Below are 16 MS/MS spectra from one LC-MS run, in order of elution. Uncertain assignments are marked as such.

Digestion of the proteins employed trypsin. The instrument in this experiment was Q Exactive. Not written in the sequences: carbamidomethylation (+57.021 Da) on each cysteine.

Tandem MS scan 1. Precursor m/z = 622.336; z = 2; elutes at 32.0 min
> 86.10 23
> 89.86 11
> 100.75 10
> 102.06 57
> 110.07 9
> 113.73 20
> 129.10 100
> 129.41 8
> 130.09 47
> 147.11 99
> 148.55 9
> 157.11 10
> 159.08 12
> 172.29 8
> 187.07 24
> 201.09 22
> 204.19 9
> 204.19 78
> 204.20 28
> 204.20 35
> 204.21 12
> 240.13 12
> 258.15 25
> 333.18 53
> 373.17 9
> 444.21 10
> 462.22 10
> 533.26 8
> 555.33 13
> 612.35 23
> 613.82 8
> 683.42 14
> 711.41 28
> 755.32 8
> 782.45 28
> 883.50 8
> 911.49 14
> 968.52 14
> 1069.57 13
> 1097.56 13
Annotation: 147.11 is y1 | 333.18 is y3 | 462.22 is y4 | 533.26 is y5 | 555.33 is b5 | 612.35 is b6 | 711.41 is b7 | 782.45 is b8 | 911.49 is b9 | 968.52 is b10 | 1097.56 is b11 | 129.10 is y1-H2O | 130.09 is y1-NH3 | 258.15 is y2-H2O | 444.21 is y4-H2O | 683.42 is a7 | 883.50 is a9 | 1069.57 is a11 | 613.82 is precursor-NH3++ | 159.08 is internal-EG-CO | 187.07 is internal-EG | 201.09 is internal-AE | 102.06 is imm(E)
Candidate peptides:
  RVAVEGVAEGEK (prob. 0.99)
Theoretical neutral mass: 1242.6568 Da; Intensity explained: 68%; Order not fixed by the main ion series: R1-E5

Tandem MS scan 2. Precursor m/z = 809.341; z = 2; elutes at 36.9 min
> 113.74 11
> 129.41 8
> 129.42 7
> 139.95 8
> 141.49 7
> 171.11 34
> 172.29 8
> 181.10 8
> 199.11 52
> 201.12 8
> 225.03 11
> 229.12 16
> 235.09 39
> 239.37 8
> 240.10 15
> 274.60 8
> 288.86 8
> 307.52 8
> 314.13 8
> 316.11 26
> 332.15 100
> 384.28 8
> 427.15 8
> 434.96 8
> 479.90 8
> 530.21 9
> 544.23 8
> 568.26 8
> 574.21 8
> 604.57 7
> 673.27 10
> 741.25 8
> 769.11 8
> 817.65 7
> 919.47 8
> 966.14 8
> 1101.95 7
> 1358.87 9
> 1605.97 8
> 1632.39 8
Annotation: 235.09 is y2 | 332.15 is y3 | 229.12 is b2 | 544.23 is b5 | 673.27 is b6 | 314.13 is y3-H2O | 201.12 is a2 | 316.11 is internal-EEG
Candidate peptides:
  VEEGEEVEEQQPTD (prob. 0.90)
Theoretical neutral mass: 1616.6690 Da; Intensity explained: 39%; Order not fixed by the main ion series: V1-E2, E3-E5, V7-Q11, T13-D14

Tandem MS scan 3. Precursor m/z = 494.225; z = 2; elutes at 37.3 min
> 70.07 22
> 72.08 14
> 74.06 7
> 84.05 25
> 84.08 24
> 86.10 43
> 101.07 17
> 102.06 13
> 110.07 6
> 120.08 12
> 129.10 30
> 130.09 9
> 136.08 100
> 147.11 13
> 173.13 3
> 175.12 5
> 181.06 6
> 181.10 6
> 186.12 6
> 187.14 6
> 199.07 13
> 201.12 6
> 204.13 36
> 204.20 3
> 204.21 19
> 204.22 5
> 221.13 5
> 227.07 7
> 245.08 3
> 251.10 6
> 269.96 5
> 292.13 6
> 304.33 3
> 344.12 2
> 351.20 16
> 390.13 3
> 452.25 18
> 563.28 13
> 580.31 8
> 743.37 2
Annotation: 147.11 is y1 | 204.13 is y2 | 351.20 is y3 | 452.25 is y4 | 580.31 is y5 | 743.37 is y6 | 245.08 is b2 | 129.10 is y1-H2O | 130.09 is y1-NH3 | 186.12 is y2-H2O | 563.28 is y5-NH3 | 227.07 is b2-H2O | 390.13 is b3-H2O | 102.06 is a1 | 292.13 is internal-YQ | 74.06 is imm(T) | 84.05 is imm(E-H2O) | 84.08 is imm(K-NH3) | 101.07 is imm(Q) | 120.08 is imm(F) | 136.08 is imm(Y)
Candidate peptides:
  EDYQTFGK (prob. 0.99)
Theoretical neutral mass: 986.4345 Da; Intensity explained: 67%; Order not fixed by the main ion series: E1-D2

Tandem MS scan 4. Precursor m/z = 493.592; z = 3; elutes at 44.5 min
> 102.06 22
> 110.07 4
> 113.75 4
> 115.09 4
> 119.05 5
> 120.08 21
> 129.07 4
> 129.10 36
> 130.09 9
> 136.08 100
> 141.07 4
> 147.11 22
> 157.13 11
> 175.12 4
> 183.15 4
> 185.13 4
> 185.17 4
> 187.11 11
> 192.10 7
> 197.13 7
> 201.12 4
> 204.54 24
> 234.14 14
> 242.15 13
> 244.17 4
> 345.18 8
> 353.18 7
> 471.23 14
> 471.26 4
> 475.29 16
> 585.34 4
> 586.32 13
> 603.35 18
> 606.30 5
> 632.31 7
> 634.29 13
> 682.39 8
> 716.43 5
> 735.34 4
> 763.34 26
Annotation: 147.11 is y1 | 234.14 is y2 | 475.29 is y4 | 603.35 is y5 | 716.43 is y6 | 471.23 is b4 | 634.29 is b5 | 763.34 is b6 | 129.10 is y1-H2O | 130.09 is y1-NH3 | 345.18 is y3-NH3 | 585.34 is y5-H2O | 586.32 is y5-NH3 | 606.30 is a5 | 735.34 is a6 | 242.15 is internal-IQ | 102.06 is imm(E) | 136.08 is imm(Y)
Candidate peptides:
  QRDAYEIQLQSK (prob. 0.99)
Theoretical neutral mass: 1477.7525 Da; Intensity explained: 69%; Order not fixed by the main ion series: Q1-A4, L9-Q10

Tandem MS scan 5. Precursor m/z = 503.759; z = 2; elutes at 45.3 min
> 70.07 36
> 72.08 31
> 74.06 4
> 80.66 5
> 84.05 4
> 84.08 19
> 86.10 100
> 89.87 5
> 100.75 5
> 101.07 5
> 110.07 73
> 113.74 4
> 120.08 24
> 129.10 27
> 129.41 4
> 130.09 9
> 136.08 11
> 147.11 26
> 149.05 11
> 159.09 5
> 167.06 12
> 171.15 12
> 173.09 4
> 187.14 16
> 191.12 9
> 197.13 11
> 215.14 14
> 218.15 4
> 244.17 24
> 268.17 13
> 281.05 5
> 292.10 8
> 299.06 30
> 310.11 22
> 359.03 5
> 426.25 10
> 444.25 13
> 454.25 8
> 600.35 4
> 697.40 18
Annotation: 147.11 is y1 | 244.17 is y2 | 600.35 is y5 | 697.40 is y6 | 310.11 is b3 | 129.10 is y1-H2O | 130.09 is y1-NH3 | 292.10 is b3-H2O | 268.17 is internal-PLG | 454.25 is internal-PLGW | 70.07 is imm(P) | 84.08 is imm(K-NH3) | 86.10 is imm(L/I) | 110.07 is imm(H) | 159.09 is imm(W)
Candidate peptides:
  DGHPLGWPK (prob. 0.98)
Theoretical neutral mass: 1005.5032 Da; Intensity explained: 60%; Order not fixed by the main ion series: D1-H3, L5-W7

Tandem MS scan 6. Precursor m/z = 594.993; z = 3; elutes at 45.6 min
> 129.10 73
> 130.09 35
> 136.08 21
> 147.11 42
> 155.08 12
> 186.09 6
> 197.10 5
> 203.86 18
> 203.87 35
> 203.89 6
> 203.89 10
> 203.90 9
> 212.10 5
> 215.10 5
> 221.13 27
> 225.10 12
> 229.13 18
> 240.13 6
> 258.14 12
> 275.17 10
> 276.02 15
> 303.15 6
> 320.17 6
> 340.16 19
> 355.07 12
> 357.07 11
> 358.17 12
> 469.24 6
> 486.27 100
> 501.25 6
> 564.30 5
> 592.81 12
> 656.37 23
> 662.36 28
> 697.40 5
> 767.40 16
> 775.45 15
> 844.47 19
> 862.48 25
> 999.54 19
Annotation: 147.11 is y1 | 275.17 is y2 | 486.27 is y5 | 656.37 is y7 | 320.17 is b2 | 662.36 is b5 | 775.45 is b6 | 862.48 is b7 | 999.54 is b8 | 564.30 is b9++ | 592.81 is b10++ | 129.10 is y1-H2O | 130.09 is y1-NH3 | 258.14 is y2-NH3 | 469.24 is y5-NH3 | 767.40 is y8-NH3 | 303.15 is b2-NH3 | 844.47 is b7-H2O | 155.08 is internal-PG | 186.09 is internal-QG | 197.10 is internal-SH-CO | 212.10 is internal-PGG | 225.10 is internal-SH | 340.16 is internal-PGGQ | 136.08 is imm(Y)
Candidate peptides:
  YRLTQISHQGIPGGQK (prob. 0.99)
Theoretical neutral mass: 1781.9537 Da; Intensity explained: 73%; Order not fixed by the main ion series: Y1-R2, L3-Q5, P12-G14

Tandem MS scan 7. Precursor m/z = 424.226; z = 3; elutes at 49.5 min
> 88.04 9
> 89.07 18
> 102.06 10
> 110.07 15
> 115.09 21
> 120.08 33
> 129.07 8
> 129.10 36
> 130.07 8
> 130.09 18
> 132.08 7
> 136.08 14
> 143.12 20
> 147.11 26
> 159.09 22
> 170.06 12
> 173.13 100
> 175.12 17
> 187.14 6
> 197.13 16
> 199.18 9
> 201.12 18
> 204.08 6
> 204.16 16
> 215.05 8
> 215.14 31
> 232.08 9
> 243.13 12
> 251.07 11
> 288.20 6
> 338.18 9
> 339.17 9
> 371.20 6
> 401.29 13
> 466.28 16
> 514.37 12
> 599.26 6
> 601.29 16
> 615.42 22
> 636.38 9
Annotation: 147.11 is y1 | 371.20 is y3 | 601.29 is y5 | 201.12 is b2 | 129.10 is y1-H2O | 130.09 is y1-NH3 | 173.13 is a2 | 102.06 is imm(E) | 110.07 is imm(H)
Candidate peptides:
  SLEINITESHK (prob. 0.90)
Theoretical neutral mass: 1269.6565 Da; Intensity explained: 37%; Order not fixed by the main ion series: S1-L2, E3-I6, T7-E8, S9-H10

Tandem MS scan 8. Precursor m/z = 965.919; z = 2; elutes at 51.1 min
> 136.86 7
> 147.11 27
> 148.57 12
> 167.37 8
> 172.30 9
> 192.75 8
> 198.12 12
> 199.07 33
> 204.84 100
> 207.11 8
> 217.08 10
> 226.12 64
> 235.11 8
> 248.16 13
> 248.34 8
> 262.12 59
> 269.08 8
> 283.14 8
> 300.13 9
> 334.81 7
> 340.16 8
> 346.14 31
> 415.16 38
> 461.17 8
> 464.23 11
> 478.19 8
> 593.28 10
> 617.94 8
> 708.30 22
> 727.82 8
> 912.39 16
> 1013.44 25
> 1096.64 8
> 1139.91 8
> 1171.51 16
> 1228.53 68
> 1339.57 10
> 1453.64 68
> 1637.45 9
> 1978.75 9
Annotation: 147.11 is y1 | 248.16 is y2 | 464.23 is y4 | 593.28 is y5 | 708.30 is y6 | 912.39 is y8 | 1013.44 is y9 | 1171.51 is y11 | 1228.53 is y12 | 1453.64 is y14 | 217.08 is b2 | 478.19 is b4 | 1339.57 is y13-NH3 | 199.07 is b2-H2O | 346.14 is b3-H2O | 461.17 is b4-NH3 | 198.12 is internal-PQ-CO | 207.11 is internal-SF-CO | 226.12 is internal-PQ | 235.11 is internal-SF | 262.12 is internal-FN | 283.14 is internal-PQG | 340.16 is internal-NPQ
Candidate peptides:
  ESFNPQGGTTGFDESETK (prob. 0.99)
Theoretical neutral mass: 1929.8228 Da; Intensity explained: 67%; Order not fixed by the main ion series: E1-S2, F3-N4, P5-Q6, G8-T9, G11-F12, S15-E16

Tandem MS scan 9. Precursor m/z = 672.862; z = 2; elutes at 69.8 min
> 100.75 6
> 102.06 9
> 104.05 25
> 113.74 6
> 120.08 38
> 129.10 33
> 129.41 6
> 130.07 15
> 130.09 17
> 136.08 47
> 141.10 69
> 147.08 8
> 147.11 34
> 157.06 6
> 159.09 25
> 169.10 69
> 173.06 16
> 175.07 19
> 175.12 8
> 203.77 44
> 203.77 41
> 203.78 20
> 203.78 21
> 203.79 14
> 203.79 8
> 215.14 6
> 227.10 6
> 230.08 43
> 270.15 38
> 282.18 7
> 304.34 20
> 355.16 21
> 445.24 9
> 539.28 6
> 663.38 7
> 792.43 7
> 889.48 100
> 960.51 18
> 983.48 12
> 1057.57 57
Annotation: 147.11 is y1 | 663.38 is y6 | 792.43 is y7 | 889.48 is y8 | 445.24 is y8++ | 960.51 is y9 | 1057.57 is y10 | 175.07 is b2 | 129.10 is y1-H2O | 130.09 is y1-NH3 | 157.06 is b2-H2O | 270.15 is b3-H2O | 147.08 is a2 | 282.18 is internal-LPA | 355.16 is internal-PEQ | 539.28 is internal-PEQLA | 102.06 is imm(E) | 120.08 is imm(F)
Candidate peptides:
  SSLPAPEQLAGFK (prob. 0.99)
Theoretical neutral mass: 1343.7085 Da; Intensity explained: 45%; Order not fixed by the main ion series: Q8-F12

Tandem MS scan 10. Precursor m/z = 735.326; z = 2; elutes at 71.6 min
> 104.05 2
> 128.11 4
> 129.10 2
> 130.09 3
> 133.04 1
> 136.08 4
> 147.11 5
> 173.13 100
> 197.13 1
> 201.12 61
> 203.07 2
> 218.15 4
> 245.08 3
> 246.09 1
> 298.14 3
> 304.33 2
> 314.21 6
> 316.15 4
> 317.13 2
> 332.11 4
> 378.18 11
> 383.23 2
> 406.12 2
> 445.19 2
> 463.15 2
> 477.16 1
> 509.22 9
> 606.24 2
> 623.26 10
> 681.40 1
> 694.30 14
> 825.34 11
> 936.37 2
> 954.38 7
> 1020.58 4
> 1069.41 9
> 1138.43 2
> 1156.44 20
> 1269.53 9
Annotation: 147.11 is y1 | 218.15 is y2 | 378.18 is y3 | 509.22 is y4 | 623.26 is y5 | 694.30 is y6 | 825.34 is y7 | 954.38 is y8 | 1069.41 is y9 | 1156.44 is y10 | 1269.53 is y11 | 201.12 is b2 | 314.21 is b3 | 129.10 is y1-H2O | 130.09 is y1-NH3 | 606.24 is y5-NH3 | 936.37 is y8-H2O | 1138.43 is y10-H2O | 383.23 is b4-H2O | 173.13 is a2 | 203.07 is internal-SD | 245.08 is internal-DE | 246.09 is internal-NM | 298.14 is internal-LSD-H2O | 316.15 is internal-LSD | 317.13 is internal-MAN | 332.11 is internal-SDE | 406.12 is internal-NMC | 445.19 is internal-LSDE | 463.15 is internal-SDEM | 477.16 is internal-ANMC | 104.05 is imm(M) | 133.04 is imm(C(cam))
Candidate peptides:
  SILSDEMANMCAK (prob. 0.99)
Theoretical neutral mass: 1468.6360 Da; Intensity explained: 95%; Order not fixed by the main ion series: S1-I2

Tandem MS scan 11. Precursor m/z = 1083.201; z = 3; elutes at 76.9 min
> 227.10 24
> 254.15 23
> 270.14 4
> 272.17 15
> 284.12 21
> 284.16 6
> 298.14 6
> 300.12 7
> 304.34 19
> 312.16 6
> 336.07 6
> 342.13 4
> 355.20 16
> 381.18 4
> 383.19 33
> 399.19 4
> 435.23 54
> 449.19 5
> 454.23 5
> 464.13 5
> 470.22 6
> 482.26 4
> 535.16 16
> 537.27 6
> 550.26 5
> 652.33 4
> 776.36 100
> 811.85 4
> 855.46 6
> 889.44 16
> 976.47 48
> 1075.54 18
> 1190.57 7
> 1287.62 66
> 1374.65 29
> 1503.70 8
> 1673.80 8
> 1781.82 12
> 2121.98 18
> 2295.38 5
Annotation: 272.17 is y2 | 435.23 is y3 | 550.26 is y4 | 776.36 is y6 | 889.44 is y7 | 976.47 is y8 | 1075.54 is y9 | 1190.57 is y10 | 1287.62 is y11 | 1374.65 is y12 | 1503.70 is y13 | 1673.80 is y15 | 2121.98 is y19 | 254.15 is b3-H2O | 537.27 is b6-H2O | 227.10 is internal-PE | 270.14 is internal-TAP | 284.12 is internal-PEG | 298.14 is internal-APE | 300.12 is internal-SPD | 312.16 is internal-PDV | 342.13 is internal-PED | 383.19 is internal-PEGV | 399.19 is internal-TAPE | 449.19 is internal-PYGM | 470.22 is internal-PEGVS
Candidate peptides:
  VTAPEGVSTVGKPYGMGLESPDVSLPEDYPR (prob. 0.90)
Theoretical neutral mass: 3246.5755 Da; Intensity explained: 83%; Order not fixed by the main ion series: V1-K12, P13-M16, G17-L18, P26-E27, P30-R31

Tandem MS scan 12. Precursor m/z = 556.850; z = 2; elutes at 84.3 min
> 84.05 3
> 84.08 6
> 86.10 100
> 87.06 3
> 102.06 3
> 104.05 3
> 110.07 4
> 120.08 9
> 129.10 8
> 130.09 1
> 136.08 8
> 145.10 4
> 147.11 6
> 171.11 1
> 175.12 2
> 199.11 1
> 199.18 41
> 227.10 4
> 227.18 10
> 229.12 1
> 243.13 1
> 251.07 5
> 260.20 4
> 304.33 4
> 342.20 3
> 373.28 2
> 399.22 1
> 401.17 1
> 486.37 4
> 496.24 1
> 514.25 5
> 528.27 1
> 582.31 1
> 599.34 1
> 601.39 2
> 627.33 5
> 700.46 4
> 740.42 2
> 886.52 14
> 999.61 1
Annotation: 147.11 is y1 | 260.20 is y2 | 373.28 is y3 | 486.37 is y4 | 601.39 is y5 | 700.46 is y6 | 886.52 is y8 | 999.61 is y9 | 227.18 is b2 | 627.33 is b6 | 740.42 is b7 | 129.10 is y1-H2O | 130.09 is y1-NH3 | 199.18 is a2 | 599.34 is a6 | 171.11 is internal-LG | 229.12 is internal-EV | 342.20 is internal-DLL | 399.22 is internal-LGEV | 401.17 is internal-GEVD | 84.05 is imm(E-H2O) | 84.08 is imm(K-NH3) | 86.10 is imm(L/I) | 102.06 is imm(E)
Candidate peptides:
  LLGEVDLLIK (prob. 0.90)
Theoretical neutral mass: 1111.6853 Da; Intensity explained: 80%; Order not fixed by the main ion series: G3-E4

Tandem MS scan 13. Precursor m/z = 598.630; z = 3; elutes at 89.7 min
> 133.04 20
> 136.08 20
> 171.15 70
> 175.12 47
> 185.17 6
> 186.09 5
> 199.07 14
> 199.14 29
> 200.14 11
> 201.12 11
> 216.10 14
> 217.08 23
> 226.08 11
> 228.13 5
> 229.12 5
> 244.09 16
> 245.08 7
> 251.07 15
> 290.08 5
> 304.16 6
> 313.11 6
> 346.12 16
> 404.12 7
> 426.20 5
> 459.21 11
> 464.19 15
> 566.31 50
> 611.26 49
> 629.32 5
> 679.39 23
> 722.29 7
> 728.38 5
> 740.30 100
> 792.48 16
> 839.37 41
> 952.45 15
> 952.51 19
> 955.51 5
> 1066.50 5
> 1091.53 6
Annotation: 175.12 is y1 | 304.16 is y2 | 464.19 is y3 | 611.26 is y4 | 740.30 is y5 | 839.37 is y6 | 952.45 is y7 | 1066.50 is y8 | 199.14 is b2 | 728.38 is b7 | 955.51 is b9 | 722.29 is y5-H2O | 171.15 is a2 | 186.09 is internal-AN | 199.07 is internal-TD-H2O | 200.14 is internal-NL-CO | 201.12 is internal-VT | 217.08 is internal-TD | 228.13 is internal-NL | 229.12 is internal-VE | 245.08 is internal-DE | 290.08 is internal-CE | 346.12 is internal-TDE | 459.21 is internal-TDEL | 133.04 is imm(C(cam))
Candidate peptides:
  VVTDELANLVEFCER (prob. 0.99)
Theoretical neutral mass: 1792.8666 Da; Intensity explained: 71%; Order not fixed by the main ion series: T3-A7

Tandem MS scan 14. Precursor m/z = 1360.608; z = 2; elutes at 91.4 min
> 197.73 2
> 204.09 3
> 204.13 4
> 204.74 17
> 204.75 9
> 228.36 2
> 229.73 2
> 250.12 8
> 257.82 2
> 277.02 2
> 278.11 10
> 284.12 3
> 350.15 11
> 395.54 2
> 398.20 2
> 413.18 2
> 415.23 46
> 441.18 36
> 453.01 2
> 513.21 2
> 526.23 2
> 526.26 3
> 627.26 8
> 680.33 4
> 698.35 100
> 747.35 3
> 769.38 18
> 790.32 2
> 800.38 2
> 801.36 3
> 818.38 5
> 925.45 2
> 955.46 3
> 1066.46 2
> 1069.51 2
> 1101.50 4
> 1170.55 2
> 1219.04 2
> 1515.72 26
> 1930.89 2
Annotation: 204.13 is y2 | 415.23 is y4 | 698.35 is y7 | 769.38 is y8 | 955.46 is y9 | 1069.51 is y10 | 1170.55 is y11 | 1515.72 is y14 | 1930.89 is y18 | 278.11 is b2 | 441.18 is b3 | 627.26 is b4 | 790.32 is b5 | 398.20 is y4-NH3 | 526.26 is y5-H2O | 680.33 is y7-H2O | 250.12 is a2 | 413.18 is a3 | 284.12 is internal-PGE | 350.15 is internal-YW | 513.21 is internal-YYW | 747.35 is internal-PTFTNW
Candidate peptides:
  NYYWYDNSVPTFTNWAPGEPNGK (prob. 0.99)
Theoretical neutral mass: 2719.1979 Da; Intensity explained: 82%; Order not fixed by the main ion series: N1-Y2, D6-V9, P10-F12, P17-E19, P20-N21, G22-K23

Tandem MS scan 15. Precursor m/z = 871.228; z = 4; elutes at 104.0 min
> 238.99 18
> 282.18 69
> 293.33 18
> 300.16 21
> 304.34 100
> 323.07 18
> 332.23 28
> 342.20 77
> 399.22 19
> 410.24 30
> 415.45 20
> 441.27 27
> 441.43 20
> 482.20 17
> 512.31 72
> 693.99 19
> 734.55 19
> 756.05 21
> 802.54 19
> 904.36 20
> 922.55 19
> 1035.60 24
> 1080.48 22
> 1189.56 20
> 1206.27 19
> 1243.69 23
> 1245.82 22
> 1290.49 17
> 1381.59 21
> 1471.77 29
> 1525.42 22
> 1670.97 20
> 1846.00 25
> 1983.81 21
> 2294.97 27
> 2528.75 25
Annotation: 332.23 is y3 | 1035.60 is y9 | 1243.69 is y11 | 1471.77 is y13 | 342.20 is b3 | 441.27 is b4 | 512.31 is b5 | 282.18 is internal-APL | 300.16 is internal-EVA | 399.22 is internal-VEVA | 410.24 is internal-PLAQ
Candidate peptides:
  IVEVAPLAQSLNTSDVFLLNNAHASFLWVGKK (prob. 0.60)
  something unlisted (prob. 0.40)

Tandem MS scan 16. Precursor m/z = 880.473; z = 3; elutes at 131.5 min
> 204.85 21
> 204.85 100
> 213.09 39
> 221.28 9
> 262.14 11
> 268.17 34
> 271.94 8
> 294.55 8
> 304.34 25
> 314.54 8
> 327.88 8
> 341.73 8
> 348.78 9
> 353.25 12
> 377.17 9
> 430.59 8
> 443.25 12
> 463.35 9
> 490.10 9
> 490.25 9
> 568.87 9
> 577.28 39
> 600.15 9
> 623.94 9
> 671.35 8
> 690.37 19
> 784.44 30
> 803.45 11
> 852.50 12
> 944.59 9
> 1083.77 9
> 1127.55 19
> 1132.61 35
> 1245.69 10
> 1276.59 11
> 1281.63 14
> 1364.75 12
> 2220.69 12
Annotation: 262.14 is y2 | 377.17 is y3 | 490.25 is y4 | 577.28 is y5 | 690.37 is y6 | 803.45 is y7 | 1132.61 is y10 | 1245.69 is y11 | 671.35 is b6 | 784.44 is b7 | 1127.55 is b10 | 1281.63 is b12 | 268.17 is internal-PGL | 443.25 is internal-LITD
Candidate peptides:
  KVEGWALPDMPGLITDILISLDDK (prob. 0.99)
Theoretical neutral mass: 2638.3928 Da; Intensity explained: 41%; Order not fixed by the main ion series: K1-A6, P8-M10, P11-G12, T15-I17, D23-K24